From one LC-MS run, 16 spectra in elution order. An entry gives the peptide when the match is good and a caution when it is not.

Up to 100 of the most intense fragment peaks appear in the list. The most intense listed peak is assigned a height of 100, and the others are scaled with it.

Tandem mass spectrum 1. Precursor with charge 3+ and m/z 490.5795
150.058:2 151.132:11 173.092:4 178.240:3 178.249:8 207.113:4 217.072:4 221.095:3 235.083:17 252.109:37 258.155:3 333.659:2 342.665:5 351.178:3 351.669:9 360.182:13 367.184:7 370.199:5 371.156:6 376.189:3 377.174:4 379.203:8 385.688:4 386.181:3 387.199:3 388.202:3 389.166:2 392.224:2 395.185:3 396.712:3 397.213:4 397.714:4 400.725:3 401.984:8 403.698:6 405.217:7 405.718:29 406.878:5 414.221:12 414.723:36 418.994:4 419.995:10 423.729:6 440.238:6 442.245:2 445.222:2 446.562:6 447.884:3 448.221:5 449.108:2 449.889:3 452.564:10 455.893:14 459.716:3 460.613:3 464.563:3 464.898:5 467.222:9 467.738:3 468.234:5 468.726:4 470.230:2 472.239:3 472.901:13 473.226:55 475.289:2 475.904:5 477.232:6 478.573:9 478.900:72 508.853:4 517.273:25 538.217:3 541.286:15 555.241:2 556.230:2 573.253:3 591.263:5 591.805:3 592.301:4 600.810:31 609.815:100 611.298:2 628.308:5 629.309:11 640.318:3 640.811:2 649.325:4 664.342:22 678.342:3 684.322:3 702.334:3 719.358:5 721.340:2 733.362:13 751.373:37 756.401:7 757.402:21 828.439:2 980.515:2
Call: no peptide assigned

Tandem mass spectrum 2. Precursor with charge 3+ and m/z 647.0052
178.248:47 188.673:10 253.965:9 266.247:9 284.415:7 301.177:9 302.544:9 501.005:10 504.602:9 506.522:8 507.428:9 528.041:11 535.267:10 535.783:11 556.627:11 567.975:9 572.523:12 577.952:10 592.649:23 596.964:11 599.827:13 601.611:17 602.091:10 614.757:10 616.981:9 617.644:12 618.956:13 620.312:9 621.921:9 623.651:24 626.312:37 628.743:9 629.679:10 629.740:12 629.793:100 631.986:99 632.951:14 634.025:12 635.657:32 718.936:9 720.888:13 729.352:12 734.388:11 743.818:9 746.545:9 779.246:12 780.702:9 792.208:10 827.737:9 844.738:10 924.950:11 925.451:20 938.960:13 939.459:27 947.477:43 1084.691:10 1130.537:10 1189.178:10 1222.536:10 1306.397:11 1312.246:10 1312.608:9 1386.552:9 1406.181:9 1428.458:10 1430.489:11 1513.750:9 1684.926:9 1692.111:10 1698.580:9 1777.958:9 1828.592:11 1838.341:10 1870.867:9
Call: no confident match

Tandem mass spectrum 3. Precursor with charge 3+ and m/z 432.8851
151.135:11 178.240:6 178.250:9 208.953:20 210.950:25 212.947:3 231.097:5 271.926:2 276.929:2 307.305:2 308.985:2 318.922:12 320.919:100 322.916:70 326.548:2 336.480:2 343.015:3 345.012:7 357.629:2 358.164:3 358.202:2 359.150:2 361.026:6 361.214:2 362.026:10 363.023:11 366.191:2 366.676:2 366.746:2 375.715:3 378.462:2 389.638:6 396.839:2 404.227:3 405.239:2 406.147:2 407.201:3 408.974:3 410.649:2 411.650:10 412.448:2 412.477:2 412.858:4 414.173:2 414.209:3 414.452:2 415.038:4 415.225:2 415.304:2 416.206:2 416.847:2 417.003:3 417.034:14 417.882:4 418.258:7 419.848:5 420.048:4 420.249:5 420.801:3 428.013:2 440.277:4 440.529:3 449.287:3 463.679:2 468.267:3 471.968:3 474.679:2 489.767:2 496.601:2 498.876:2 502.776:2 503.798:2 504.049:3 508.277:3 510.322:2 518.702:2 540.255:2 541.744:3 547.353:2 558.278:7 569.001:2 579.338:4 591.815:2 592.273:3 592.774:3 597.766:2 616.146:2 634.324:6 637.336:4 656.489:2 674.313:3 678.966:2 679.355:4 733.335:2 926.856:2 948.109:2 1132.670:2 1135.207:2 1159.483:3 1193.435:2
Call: unknown

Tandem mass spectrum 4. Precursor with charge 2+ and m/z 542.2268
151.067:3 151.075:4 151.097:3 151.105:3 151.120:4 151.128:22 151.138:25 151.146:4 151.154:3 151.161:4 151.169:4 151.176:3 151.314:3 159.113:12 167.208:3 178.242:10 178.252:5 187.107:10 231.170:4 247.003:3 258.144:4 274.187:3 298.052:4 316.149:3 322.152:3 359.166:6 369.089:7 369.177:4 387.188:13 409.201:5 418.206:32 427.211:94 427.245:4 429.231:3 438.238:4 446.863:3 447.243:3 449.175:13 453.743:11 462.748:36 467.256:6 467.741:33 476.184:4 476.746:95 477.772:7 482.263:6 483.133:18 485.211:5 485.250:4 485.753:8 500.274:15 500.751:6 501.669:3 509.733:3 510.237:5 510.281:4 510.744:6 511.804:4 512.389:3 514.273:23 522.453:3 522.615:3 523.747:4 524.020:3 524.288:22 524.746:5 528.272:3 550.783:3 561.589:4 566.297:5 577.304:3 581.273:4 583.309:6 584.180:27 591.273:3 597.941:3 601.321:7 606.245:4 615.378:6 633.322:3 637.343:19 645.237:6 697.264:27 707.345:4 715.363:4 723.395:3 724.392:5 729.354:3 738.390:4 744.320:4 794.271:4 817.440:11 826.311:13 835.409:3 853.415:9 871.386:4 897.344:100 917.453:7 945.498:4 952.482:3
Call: not identified

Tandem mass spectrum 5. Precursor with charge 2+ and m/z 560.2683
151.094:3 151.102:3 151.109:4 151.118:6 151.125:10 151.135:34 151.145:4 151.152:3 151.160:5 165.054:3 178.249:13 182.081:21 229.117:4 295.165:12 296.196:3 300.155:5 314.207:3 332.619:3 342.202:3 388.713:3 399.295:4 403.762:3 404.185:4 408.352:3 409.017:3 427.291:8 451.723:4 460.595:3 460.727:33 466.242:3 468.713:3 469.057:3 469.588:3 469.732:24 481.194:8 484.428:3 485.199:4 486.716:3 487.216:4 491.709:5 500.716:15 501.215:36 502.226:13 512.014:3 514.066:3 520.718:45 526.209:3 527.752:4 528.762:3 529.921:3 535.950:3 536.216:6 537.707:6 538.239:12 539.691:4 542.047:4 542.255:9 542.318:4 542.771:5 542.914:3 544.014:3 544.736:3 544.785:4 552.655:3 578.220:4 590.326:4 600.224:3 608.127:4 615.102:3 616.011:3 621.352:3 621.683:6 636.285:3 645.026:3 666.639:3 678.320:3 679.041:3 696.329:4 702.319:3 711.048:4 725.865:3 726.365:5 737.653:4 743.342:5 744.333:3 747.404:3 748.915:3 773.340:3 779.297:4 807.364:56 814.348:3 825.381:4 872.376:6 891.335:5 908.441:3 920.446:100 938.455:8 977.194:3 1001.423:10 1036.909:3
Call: no peptide assigned

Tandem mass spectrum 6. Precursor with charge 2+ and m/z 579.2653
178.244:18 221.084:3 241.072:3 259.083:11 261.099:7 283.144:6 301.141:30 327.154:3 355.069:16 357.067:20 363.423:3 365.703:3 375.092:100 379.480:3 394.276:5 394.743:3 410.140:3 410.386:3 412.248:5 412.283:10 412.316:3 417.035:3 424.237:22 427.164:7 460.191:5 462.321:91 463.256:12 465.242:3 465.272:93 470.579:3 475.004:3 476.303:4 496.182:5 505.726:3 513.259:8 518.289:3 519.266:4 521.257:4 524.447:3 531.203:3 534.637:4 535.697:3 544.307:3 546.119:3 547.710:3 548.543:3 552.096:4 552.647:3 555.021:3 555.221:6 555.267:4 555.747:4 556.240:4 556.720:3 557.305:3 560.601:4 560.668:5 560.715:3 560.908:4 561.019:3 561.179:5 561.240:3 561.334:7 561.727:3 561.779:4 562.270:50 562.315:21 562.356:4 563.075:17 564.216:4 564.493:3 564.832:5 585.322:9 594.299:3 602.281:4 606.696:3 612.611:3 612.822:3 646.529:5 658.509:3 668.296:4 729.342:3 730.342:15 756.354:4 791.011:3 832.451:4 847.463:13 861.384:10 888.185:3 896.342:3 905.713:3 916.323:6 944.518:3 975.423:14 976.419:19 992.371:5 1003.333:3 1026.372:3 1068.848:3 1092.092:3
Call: no reliable match

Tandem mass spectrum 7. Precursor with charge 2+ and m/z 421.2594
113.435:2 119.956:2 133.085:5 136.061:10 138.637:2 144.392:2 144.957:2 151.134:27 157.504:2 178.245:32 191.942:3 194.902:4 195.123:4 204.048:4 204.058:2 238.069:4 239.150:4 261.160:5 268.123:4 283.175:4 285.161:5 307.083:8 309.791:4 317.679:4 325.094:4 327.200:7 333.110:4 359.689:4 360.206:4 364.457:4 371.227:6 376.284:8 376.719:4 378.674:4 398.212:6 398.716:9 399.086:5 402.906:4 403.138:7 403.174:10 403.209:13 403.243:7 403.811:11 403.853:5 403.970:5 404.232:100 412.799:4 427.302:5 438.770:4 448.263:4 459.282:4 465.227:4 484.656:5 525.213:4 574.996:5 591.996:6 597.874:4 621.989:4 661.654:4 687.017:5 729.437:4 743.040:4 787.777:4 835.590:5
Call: no peptide assigned

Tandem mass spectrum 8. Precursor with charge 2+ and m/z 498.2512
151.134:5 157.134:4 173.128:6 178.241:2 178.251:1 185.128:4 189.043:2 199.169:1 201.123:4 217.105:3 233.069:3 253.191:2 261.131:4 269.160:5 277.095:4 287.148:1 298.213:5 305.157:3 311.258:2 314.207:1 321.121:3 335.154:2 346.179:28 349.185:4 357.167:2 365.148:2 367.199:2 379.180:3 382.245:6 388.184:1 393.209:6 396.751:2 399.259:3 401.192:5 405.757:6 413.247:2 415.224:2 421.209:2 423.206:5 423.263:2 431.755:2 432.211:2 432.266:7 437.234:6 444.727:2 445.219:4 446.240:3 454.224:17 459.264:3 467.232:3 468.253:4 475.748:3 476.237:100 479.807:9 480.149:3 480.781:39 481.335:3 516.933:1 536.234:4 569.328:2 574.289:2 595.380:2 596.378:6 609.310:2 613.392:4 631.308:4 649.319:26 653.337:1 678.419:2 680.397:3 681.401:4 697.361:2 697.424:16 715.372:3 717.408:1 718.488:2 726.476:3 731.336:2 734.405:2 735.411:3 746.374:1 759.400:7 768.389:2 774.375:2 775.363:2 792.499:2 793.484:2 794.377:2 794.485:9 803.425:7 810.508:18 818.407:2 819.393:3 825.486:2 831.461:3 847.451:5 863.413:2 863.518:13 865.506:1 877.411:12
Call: not identified
A peptide near this m/z would explain some peaks: AILTTLIHL (2+), giving b2 185.128, y2 269.160, b3 298.213, y3 382.245, b4 399.259, y5 596.378, b6 613.392, y6 697.424, b7 726.476, y7 810.508

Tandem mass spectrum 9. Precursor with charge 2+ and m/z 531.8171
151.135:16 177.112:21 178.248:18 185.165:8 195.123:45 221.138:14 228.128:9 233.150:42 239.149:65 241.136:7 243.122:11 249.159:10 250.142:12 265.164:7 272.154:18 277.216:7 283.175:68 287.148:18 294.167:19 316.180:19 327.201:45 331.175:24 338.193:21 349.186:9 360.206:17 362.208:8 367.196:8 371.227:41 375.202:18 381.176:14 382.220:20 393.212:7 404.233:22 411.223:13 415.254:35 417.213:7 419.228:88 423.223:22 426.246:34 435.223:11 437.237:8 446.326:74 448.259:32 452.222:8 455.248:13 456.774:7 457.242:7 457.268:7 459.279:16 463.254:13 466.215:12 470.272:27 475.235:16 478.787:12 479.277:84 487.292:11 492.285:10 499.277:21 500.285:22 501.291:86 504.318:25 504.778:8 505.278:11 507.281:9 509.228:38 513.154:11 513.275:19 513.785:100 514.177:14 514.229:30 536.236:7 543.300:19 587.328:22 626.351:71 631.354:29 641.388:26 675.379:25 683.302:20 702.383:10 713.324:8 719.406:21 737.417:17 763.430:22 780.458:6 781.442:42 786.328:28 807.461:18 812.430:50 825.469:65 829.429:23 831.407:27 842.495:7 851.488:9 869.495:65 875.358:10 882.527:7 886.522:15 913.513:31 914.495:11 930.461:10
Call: unidentified

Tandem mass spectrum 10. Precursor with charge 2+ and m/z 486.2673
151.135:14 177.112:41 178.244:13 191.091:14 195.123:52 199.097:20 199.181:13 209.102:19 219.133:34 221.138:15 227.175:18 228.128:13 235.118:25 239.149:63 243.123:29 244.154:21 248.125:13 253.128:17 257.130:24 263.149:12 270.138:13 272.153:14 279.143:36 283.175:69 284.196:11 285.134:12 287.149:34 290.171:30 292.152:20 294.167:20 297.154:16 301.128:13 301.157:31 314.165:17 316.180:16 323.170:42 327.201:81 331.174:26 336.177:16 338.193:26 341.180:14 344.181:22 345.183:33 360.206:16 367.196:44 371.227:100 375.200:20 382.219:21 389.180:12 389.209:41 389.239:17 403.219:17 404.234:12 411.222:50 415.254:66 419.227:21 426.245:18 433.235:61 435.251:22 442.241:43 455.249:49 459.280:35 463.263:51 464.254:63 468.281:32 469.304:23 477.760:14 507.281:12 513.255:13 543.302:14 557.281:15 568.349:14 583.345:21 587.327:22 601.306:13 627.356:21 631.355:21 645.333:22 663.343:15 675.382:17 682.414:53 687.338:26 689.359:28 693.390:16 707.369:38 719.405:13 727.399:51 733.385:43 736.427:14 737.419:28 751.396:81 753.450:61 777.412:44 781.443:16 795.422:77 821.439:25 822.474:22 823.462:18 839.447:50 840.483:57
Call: no peptide assigned

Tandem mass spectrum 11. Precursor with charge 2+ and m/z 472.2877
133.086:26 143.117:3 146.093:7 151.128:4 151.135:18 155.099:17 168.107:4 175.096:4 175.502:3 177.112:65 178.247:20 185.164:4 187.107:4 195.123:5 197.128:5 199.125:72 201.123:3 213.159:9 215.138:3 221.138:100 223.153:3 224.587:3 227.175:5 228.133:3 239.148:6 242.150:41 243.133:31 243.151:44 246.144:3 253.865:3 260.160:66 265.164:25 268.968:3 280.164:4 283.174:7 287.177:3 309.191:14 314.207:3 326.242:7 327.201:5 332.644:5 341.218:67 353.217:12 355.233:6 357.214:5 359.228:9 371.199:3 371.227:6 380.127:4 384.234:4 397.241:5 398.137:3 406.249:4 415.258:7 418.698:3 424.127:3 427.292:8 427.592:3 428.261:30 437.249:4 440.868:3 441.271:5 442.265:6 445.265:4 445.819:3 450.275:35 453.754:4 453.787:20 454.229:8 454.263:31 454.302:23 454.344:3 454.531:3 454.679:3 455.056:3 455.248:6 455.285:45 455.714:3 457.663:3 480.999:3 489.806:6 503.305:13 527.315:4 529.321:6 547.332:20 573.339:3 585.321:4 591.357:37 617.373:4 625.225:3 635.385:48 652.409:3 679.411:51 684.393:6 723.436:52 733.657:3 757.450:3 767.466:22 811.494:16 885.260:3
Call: no confident match

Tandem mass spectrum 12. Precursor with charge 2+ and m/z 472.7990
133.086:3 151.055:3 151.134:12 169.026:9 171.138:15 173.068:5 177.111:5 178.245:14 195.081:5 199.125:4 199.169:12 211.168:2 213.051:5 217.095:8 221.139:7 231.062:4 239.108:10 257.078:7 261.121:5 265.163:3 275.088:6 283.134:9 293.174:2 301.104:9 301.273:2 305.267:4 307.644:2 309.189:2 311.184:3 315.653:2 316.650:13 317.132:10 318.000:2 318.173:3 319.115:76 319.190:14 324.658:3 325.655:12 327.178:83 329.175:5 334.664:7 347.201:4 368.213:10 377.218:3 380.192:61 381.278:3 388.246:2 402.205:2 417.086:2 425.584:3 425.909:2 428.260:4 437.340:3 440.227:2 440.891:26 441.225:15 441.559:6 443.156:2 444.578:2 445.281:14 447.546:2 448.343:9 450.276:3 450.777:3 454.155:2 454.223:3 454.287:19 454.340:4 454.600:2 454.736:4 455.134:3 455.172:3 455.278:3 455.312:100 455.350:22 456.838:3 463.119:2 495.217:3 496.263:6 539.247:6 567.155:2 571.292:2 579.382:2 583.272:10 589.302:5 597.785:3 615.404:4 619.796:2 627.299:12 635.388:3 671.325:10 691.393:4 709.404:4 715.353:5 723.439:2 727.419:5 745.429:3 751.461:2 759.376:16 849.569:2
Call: no reliable match

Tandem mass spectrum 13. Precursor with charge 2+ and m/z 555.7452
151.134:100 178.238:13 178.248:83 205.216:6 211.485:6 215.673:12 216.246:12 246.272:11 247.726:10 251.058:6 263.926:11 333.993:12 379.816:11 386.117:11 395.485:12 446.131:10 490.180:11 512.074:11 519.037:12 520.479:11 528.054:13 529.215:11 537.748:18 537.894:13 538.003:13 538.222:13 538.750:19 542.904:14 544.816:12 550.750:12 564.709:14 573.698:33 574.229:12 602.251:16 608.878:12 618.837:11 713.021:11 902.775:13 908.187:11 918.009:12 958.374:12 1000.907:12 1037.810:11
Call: none found

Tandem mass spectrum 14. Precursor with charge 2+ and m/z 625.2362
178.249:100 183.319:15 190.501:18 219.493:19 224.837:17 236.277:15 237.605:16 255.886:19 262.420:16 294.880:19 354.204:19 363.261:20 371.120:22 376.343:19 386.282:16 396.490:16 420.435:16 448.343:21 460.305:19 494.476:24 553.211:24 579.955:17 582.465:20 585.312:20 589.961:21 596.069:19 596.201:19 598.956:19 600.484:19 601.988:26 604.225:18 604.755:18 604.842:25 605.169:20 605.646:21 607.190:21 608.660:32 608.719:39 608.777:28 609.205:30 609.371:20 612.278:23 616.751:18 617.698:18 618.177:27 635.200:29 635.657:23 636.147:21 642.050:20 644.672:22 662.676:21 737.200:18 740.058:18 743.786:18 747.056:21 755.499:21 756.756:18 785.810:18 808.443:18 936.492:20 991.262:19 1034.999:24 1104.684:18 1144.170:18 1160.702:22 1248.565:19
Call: no reliable match

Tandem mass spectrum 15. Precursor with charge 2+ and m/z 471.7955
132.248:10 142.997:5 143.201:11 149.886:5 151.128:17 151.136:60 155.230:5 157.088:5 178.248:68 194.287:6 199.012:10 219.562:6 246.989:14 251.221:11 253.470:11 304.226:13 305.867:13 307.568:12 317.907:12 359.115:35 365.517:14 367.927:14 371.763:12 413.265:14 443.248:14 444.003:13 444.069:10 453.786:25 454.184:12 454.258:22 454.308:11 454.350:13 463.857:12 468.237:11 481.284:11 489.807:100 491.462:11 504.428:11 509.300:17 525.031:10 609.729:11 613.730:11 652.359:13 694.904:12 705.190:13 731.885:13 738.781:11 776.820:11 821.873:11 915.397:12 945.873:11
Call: unassigned

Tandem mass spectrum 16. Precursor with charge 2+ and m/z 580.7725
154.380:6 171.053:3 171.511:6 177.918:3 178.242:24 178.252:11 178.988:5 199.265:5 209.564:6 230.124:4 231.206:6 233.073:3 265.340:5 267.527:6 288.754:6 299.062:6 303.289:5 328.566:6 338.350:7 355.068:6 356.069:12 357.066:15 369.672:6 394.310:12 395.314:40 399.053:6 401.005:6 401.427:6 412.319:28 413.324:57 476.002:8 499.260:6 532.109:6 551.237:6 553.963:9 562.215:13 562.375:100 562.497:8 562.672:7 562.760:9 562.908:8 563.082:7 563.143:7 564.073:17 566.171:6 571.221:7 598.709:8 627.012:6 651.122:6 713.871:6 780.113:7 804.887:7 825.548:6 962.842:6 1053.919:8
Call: no peptide assigned

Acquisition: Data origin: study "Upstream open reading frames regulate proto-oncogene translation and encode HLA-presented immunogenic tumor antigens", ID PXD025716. The sample derives from Homo sapiens. Sample conditions: material: CD34-enriched hematopoietic progenitor cells from mobilized blood; clinical group: benign (no hematological malignancy); extract: HLA class I peptides (W6/32 immunoaffinity); method: nano-LC-MS/MS, Orbitrap Fusion Lumos, CID, positive. Proteolytic digestion was not part of the sample preparation. These are CID spectra.